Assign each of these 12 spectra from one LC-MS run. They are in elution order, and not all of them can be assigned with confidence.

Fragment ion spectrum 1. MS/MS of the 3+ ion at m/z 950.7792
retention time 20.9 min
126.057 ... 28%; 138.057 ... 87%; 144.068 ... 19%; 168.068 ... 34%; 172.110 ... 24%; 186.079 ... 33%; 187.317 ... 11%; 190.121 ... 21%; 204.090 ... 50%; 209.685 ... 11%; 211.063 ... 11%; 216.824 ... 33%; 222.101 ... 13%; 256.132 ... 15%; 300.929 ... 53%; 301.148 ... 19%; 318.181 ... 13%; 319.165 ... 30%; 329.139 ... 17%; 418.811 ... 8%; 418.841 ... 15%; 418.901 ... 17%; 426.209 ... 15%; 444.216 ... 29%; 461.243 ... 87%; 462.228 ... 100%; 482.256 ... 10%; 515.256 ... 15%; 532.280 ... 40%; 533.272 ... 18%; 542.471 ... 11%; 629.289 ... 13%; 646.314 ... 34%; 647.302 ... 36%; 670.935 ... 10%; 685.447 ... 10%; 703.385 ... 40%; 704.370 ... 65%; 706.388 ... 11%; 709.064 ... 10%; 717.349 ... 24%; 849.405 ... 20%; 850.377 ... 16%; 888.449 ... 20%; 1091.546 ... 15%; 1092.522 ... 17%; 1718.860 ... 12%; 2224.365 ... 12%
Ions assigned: -
Peptide: unidentified

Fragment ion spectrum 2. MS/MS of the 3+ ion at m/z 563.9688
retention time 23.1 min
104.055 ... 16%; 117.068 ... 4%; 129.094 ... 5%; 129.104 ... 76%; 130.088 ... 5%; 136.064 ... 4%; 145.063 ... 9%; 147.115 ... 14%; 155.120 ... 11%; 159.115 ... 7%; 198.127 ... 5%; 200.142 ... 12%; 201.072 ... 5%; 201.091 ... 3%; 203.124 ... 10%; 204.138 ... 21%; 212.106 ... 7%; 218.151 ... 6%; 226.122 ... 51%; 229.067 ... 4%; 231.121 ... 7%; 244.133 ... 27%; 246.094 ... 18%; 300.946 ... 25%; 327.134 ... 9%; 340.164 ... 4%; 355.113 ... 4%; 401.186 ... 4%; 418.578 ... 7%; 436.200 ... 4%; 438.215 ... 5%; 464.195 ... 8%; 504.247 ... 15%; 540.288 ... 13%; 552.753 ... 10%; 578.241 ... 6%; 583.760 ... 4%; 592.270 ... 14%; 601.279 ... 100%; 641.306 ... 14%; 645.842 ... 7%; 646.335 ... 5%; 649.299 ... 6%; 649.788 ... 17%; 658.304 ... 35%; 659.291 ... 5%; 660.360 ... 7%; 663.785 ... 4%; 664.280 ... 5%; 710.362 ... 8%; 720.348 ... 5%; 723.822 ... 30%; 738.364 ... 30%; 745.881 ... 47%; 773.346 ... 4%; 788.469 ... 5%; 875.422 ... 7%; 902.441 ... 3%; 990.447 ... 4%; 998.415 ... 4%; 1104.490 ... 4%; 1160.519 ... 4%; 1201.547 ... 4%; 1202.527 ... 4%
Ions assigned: 129.10 y1-H2O | 130.09 y1-NH3 | 147.12 y1 | 200.14 b2 | 218.15 y2 | 244.13 b5 2+ | 540.29 y15 3+ | 645.84 y12 2+ | 660.36 y6 | 710.36 y13 2+ | 745.88 y14 2+ | 788.47 y7 | 902.44 b9
Peptide: AKAESESQAKAEELAK (strong)
Matched intensity: 28%
Looks chimeric with: GSVMNPNDHPHGGGEGK [z=3] - 145.06 b2 | 204.14 y2 | 504.25 y6 | 641.31 y7 | 738.36 y8 | 875.42 y9 | 990.45 y10 | 1104.49 y11 | 1201.55 y12

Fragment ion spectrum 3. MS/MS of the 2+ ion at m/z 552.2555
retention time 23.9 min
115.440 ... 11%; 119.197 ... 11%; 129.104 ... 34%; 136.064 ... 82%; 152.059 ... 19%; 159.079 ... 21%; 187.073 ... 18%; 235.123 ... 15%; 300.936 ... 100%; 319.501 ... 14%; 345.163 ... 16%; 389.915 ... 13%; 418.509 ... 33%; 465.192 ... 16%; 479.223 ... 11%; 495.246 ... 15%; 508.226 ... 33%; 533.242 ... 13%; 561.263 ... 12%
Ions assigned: -
Peptide: unidentified

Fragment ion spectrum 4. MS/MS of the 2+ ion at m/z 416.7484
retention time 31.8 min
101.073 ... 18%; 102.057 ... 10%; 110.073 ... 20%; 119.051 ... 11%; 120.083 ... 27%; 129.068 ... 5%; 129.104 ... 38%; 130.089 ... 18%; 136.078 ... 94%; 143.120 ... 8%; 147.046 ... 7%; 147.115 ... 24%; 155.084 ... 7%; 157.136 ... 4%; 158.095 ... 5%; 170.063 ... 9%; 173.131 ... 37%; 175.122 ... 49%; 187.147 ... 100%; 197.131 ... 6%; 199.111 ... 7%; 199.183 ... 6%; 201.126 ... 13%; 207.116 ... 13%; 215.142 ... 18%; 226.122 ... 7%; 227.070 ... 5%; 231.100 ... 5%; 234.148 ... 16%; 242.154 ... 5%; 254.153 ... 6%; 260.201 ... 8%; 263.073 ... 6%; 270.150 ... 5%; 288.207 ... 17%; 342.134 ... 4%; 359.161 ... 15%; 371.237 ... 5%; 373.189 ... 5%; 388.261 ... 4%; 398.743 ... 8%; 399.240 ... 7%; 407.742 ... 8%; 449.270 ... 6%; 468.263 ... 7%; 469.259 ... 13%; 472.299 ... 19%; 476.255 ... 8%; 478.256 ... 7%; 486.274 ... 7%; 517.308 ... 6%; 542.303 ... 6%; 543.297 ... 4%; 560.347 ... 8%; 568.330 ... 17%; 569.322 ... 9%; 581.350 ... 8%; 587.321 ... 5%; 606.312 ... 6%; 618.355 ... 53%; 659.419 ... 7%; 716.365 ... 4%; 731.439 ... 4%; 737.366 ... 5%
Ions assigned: 101.07 imm. Q | 102.06 imm. E | 129.10 y1-H2O | 130.09 y1-NH3 | 147.12 y1 | 187.15 a2 | 197.13 b2-H2O | 215.14 b2 | 260.20 y2 | 359.16 int. ETQ | 371.24 y3-NH3 | 388.26 y3 | 407.74 p-H2O 2+ | 618.36 y5 | 731.44 y6
Peptide: TLETQIK (moderate)

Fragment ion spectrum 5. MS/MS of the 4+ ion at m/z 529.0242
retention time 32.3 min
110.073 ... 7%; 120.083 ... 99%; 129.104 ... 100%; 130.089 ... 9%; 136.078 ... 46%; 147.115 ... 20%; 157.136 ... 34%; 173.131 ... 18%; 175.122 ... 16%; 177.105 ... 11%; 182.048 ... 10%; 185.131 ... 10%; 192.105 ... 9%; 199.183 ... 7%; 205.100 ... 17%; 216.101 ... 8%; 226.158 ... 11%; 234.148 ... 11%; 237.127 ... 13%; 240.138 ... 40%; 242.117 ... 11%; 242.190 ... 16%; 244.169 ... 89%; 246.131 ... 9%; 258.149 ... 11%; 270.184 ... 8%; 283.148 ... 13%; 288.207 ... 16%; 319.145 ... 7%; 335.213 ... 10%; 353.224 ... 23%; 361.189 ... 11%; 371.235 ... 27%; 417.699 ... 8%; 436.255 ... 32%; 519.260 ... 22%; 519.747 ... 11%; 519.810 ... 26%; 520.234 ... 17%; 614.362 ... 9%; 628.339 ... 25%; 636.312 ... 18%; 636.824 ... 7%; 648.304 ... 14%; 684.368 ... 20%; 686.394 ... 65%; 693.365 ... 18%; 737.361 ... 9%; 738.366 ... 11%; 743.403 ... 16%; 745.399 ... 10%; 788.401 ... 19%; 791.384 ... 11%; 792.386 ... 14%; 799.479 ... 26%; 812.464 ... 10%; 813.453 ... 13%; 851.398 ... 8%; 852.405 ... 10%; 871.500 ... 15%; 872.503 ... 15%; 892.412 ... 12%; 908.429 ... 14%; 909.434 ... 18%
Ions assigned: -
Peptide: unidentified

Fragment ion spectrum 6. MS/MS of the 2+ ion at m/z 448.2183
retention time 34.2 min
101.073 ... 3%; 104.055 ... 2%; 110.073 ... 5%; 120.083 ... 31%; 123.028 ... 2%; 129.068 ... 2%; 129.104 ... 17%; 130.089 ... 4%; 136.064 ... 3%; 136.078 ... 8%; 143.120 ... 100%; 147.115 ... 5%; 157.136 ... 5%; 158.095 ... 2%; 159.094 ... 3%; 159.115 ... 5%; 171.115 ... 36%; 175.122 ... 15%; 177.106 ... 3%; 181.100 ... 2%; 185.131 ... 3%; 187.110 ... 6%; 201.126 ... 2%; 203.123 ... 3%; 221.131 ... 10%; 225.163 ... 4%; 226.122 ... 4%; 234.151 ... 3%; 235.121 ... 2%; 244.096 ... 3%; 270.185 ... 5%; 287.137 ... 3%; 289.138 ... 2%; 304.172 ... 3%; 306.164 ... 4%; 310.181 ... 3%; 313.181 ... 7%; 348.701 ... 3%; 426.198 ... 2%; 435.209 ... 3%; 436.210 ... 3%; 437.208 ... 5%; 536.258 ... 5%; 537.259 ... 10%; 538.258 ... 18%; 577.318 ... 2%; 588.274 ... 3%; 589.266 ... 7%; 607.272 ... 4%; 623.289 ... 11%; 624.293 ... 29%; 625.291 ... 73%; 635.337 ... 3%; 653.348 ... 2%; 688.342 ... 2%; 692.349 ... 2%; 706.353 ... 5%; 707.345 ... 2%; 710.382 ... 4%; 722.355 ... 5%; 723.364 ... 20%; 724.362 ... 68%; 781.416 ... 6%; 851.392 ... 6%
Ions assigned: 104.06 imm. M | 158.10 y1-NH3 | 175.12 y1 | 289.14 y2-NH3 | 306.16 y2 | 536.26 y4
Peptide: KAC(cam)ETMR (very weak)

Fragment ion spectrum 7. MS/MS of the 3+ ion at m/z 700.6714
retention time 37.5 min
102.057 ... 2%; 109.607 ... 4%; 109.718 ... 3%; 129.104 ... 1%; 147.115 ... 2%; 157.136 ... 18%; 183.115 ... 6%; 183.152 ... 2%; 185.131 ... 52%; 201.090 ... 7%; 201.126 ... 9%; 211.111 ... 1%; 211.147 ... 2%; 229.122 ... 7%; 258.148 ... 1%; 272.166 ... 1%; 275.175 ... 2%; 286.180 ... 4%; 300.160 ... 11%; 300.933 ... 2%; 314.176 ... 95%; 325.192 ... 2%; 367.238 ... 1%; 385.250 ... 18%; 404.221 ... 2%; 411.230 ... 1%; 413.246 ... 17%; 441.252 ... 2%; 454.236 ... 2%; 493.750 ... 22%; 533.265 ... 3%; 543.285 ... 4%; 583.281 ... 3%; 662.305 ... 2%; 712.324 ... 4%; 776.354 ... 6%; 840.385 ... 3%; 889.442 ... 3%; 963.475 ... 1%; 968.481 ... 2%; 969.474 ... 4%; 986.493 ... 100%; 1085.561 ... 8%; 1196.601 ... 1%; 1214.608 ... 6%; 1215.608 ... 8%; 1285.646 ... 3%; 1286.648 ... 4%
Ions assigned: -
Peptide: unassigned

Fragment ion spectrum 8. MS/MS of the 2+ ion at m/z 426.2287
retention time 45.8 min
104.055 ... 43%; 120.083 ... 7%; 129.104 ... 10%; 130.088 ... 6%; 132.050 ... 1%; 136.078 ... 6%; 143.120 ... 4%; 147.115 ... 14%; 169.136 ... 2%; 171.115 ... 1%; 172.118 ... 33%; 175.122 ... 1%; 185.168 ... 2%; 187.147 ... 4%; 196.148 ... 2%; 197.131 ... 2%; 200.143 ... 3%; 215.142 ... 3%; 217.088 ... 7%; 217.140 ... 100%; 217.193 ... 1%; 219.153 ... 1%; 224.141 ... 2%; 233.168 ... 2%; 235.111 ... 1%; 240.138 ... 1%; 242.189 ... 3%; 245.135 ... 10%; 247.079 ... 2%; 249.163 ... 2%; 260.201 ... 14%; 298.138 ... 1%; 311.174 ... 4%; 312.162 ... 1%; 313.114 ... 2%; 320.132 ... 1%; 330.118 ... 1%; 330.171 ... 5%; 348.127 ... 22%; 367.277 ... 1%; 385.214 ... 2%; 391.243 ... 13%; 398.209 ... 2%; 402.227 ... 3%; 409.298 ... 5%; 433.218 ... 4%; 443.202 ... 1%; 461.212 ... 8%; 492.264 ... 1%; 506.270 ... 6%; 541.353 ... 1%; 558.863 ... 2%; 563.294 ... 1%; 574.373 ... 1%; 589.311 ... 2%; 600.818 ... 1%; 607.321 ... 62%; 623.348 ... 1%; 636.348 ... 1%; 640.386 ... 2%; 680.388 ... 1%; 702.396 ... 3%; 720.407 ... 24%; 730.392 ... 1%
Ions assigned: 104.06 imm. M | 129.10 y1-H2O | 130.09 y1-NH3 | 147.12 y1 | 247.08 b2 | 312.16 int. DTL-H2O | 320.13 a3 | 330.12 b3-H2O | 330.17 int. DTL | 348.13 b3 | 391.24 y3 | 433.22 a4 | 443.20 b4-H2O | 461.21 b4 | 702.40 y6-H2O | 720.41 y6
Peptide: MDTLLMK (weak)

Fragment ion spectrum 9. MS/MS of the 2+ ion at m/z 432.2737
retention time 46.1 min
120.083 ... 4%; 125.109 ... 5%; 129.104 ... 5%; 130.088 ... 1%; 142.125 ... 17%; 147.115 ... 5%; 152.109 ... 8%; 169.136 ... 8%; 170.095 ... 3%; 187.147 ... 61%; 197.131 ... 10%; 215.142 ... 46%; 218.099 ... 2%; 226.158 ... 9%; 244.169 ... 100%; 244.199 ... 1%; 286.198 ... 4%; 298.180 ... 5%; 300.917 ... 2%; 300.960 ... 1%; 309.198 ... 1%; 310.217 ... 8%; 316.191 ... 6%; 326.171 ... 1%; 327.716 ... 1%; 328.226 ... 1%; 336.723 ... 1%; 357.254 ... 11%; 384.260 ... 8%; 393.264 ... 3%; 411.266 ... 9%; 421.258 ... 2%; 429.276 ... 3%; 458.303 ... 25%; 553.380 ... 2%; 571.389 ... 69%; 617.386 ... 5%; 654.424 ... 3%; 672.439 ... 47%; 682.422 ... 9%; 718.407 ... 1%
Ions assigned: -
Peptide: unidentified

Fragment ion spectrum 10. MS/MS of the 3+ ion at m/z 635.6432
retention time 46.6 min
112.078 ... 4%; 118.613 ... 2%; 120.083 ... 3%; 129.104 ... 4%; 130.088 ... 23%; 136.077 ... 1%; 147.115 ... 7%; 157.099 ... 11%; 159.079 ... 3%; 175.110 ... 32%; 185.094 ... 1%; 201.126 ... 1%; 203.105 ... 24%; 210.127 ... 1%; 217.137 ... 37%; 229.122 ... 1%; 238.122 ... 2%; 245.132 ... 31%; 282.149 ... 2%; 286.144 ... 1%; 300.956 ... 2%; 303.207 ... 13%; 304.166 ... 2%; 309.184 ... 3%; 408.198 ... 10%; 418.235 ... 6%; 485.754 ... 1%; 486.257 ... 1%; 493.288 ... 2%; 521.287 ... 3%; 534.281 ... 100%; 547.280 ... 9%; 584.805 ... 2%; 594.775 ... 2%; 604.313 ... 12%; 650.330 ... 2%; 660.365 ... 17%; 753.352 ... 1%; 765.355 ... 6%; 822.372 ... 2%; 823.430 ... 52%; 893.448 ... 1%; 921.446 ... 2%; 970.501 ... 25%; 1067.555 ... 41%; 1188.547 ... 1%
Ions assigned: -
Peptide: unknown

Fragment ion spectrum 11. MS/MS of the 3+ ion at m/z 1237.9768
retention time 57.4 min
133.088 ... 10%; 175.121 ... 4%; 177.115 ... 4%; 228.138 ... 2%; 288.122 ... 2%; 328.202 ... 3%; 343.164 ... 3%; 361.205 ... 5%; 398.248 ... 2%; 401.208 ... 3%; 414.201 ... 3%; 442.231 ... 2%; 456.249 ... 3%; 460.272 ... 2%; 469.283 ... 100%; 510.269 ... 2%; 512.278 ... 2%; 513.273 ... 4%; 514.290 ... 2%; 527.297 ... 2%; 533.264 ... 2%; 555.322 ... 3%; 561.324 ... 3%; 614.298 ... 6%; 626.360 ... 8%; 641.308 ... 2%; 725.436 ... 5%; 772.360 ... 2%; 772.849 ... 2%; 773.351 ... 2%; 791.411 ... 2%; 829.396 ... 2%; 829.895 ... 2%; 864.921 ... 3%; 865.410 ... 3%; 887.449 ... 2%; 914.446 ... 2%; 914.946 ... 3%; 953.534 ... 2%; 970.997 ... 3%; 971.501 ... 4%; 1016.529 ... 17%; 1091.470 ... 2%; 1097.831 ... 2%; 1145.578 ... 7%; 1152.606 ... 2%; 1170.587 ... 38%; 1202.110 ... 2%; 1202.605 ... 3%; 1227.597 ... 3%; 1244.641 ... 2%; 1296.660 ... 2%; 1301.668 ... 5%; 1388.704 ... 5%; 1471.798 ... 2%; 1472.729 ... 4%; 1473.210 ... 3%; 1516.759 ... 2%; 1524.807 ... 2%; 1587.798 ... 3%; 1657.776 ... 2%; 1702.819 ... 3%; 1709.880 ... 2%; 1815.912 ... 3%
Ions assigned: -
Peptide: not identified

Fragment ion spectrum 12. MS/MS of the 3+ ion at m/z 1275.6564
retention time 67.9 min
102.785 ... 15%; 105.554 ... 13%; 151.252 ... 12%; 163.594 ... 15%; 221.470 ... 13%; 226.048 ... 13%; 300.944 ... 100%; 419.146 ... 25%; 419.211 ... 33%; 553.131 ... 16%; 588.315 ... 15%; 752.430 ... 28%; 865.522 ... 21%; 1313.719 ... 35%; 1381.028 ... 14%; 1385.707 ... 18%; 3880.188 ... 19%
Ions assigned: -
Peptide: unidentified

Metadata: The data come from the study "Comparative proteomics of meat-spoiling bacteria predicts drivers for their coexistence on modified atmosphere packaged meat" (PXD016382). Recorded for this sample: material: bacterial cells; medium: meat simulation medium; time: exponential growth phase. Proteins were proteolysed with trypsin. Tandem mass spectra were obtained on Q Exactive HF-X by means of HCD fragmentation.